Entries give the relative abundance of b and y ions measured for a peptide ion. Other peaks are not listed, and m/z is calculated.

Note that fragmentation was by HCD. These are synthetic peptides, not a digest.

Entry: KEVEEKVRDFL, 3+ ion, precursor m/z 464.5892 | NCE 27
132.102:22 <y1>
258.145:5 <b2>
279.170:14 <y2>
357.213:4 <b3>
372.200:3 <b6²⁺>
389.235:13 <y6²⁺>
421.735:2 <b7²⁺>
453.756:46 <y7²⁺>
486.256:15 <b4>
499.785:2 <b8²⁺>
518.277:13 <y8²⁺>
550.298:21 <y4>
557.299:22 <b9²⁺>
567.811:44 <y9²⁺>
615.298:8 <b5>
630.833:24 <b10²⁺>
632.333:100 <y10²⁺>
649.367:47 <y5>
743.393:3 <b6>
777.462:8 <y6>
906.504:7 <y7>
1035.547:5 <y8>

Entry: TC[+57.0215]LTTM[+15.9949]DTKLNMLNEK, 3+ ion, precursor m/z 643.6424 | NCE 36
147.113:28 <y1>
262.086:100 <b2>
276.155:21 <y2>
375.170:18 <b3>
390.198:42 <y3>
495.276:3 <y8²⁺>
503.282:24 <y4>
545.800:14 <y9²⁺>
634.323:17 <y5>
676.831:19 <y11²⁺>
727.355:21 <y12²⁺>
748.366:41 <y6>
777.879:27 <y13²⁺>
834.421:13 <y14²⁺>
861.450:54 <y7>
989.545:17 <y8>
1090.593:19 <y9>
1205.620:15 <y10>
1352.655:3 <y11>

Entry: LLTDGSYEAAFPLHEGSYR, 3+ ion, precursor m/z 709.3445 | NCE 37
175.119:7 <y1>
227.175:31 <b2>
328.223:4 <b3>
338.182:3 <y2>
374.672:19 <y6²⁺>
425.214:2 <y3>
431.214:4 <y7²⁺>
443.250:1 <b4>
479.741:24 <y8²⁺>
482.236:30 <y4>
553.275:12 <y9²⁺>
588.793:2 <y10²⁺>
611.278:22 <y5>
624.312:6 <y11²⁺>
688.833:3 <y12²⁺>
748.337:26 <y6>
770.365:1 <y13²⁺>
813.881:1 <y14²⁺>
842.392:2 <y15²⁺>
861.421:12 <y7>
899.905:1 <y16²⁺>
950.429:1 <y17²⁺>
950.447:1 <b9>
958.474:100 <y8>
1105.542:28 <y9>
1176.580:22 <y10>
1247.617:21 <y11>
1376.659:10 <y12>
1539.723:2 <y13>
1683.776:1 <y15>

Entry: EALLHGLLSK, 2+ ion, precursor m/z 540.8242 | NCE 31
147.113:40 <y1>
201.087:49 <b2>
234.145:49 <y2>
314.171:38 <b3>
327.700:35 <y6²⁺>
384.242:16 <y7²⁺>
440.784:32 <y8²⁺>
476.303:36 <y9²⁺>
517.334:53 <y5>
564.314:59 <b5>
654.393:100 <y6>
734.420:14 <b7>
767.477:42 <y7>
847.504:17 <b8>
880.561:16 <y8>
934.536:13 <b9>

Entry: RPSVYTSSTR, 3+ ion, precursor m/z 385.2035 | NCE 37
175.119:54 <y1>
182.103:1 <y3²⁺>
254.161:30 <b2>
276.167:20 <y2>
341.193:68 <b3>
363.199:49 <y3>
440.262:100 <b4>
450.231:94 <y4>
551.278:65 <y5>
603.325:25 <b5>
704.373:2 <b6>
714.342:8 <y6>

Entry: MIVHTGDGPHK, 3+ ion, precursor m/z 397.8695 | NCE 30
147.113:65 <y1>
356.175:18 <y7²⁺>
381.224:26 <y3>
424.704:100 <y8²⁺>
438.246:51 <y4>
474.238:32 <y9²⁺>
530.780:36 <y10²⁺>
610.294:21 <y6>
711.342:79 <y7>
848.401:20 <y8>

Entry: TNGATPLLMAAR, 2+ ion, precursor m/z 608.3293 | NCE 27
175.119:6 <y1>
216.098:18 <b2>
246.156:2 <y2>
273.119:14 <b3>
317.193:6 <y3>
344.156:10 <b4>
386.231:10 <y7²⁺>
436.755:5 <y8²⁺>
445.204:10 <b5>
448.234:6 <y4>
561.318:7 <y5>
674.402:3 <y6>
771.455:100 <y7>
872.502:33 <y8>
943.539:8 <y9>
1000.561:35 <y10>

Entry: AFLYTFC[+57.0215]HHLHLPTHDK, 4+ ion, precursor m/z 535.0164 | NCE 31
147.113:30 <y1>
219.113:66 <b2>
262.140:13 <y2>
332.197:6 <b3>
399.199:7 <y3>
424.225:6 <y7²⁺>
514.586:6 <y12³⁺>
548.268:35 <y13³⁺>
597.299:64 <y5>
602.623:43 <y14³⁺>
617.826:15 <y10²⁺>
640.318:37 <y15³⁺>
697.841:21 <y11²⁺>
710.383:21 <y6>
771.375:45 <y12²⁺>
821.899:100 <y13²⁺>
847.442:6 <y7>
903.431:38 <y14²⁺>

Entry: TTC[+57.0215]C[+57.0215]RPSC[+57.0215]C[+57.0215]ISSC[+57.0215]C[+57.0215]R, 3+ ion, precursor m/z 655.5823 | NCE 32
203.103:17 <b2>
291.610:2 <y4²⁺>
335.150:5 <y2>
495.180:8 <y3>
582.212:23 <y4>
592.209:4 <b9²⁺>
669.244:90 <y5>
679.265:6 <b5>
721.791:11 <y11²⁺>
782.328:20 <y6>
801.807:39 <y12²⁺>
863.350:3 <b7>
881.822:100 <y13²⁺>
932.346:16 <y14²⁺>
942.359:10 <y7>
1023.380:2 <b8>
1102.390:4 <y8>
1183.411:4 <b9>
1189.422:2 <y9>
1286.474:10 <y10>

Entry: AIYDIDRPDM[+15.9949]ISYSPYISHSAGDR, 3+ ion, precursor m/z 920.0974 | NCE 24
175.119:17 <y1>
185.128:18 <b2>
321.651:8 <y6²⁺>
347.167:3 <y3>
348.192:5 <b3>
365.167:11 <y7²⁺>
418.204:6 <y4>
421.709:8 <y8²⁺>
463.219:11 <b4>
505.237:24 <y5>
551.767:100 <y10²⁺>
576.303:4 <b5>
595.283:44 <y11²⁺>
603.777:13 <b10²⁺>
642.295:17 <y6>
660.319:13 <b11²⁺>
676.815:12 <y12²⁺>
691.330:5 <b6>
703.835:18 <b12²⁺>
720.331:8 <y13²⁺>
729.327:53 <y7>
776.873:10 <y14²⁺>
785.366:3 <b13²⁺>
828.882:21 <b14²⁺>
842.411:18 <y8>
847.431:13 <b7>
850.391:7 <y15²⁺>
877.409:3 <b15²⁺>
956.431:3 <y17²⁺>
958.940:9 <b16²⁺>
1005.475:14 <y9>
1015.482:3 <b17²⁺>
1034.481:13 <y18²⁺>
1059.510:12 <b9>
1091.995:10 <y19²⁺>
1102.528:96 <y10>
1127.528:4 <b19²⁺>
1148.537:10 <y20²⁺>
1171.044:4 <b20²⁺>
1189.560:34 <y11>
1206.050:9 <y21²⁺>
1206.546:25 <b10>
1206.562:25 <b21²⁺>
1287.582:33 <y22²⁺>
1292.587:8 <b23²⁺>
1319.630:11 <b11>
1352.623:12 <y12>
1406.662:12 <b12>
1439.655:9 <y13>
1569.725:12 <b13>
1656.757:24 <b14>

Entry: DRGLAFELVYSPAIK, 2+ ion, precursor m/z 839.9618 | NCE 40
147.113:47 <y1>
260.197:49 <y2>
272.135:7 <b2>
329.157:2 <b3>
331.234:12 <y3>
395.198:13 <b7²⁺>
428.287:49 <y4>
442.241:4 <b4>
451.740:16 <b8²⁺>
501.274:5 <b9²⁺>
513.278:8 <b5>
515.319:13 <y5>
582.806:1 <b10²⁺>
626.322:1 <b11²⁺>
660.346:15 <b6>
678.382:4 <y6>
789.389:100 <b7>
890.535:2 <y8>
902.473:84 <b8>
1001.541:56 <b9>
1164.605:14 <b10>
1251.637:17 <b11>
1348.690:2 <b12>
1419.727:8 <b13>

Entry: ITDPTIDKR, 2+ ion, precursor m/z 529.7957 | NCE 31
175.119:7 <y1>
215.139:19 <b2>
303.214:42 <y2>
316.690:2 <y5²⁺>
330.166:9 <b3>
365.216:82 <y6²⁺>
418.241:6 <y3>
422.730:24 <y7²⁺>
427.219:9 <b4>
473.254:19 <y8²⁺>
531.325:7 <y4>
632.373:11 <y5>
641.350:1 <b6>
729.425:100 <y6>
756.377:2 <b7>
844.452:47 <y7>
945.500:26 <y8>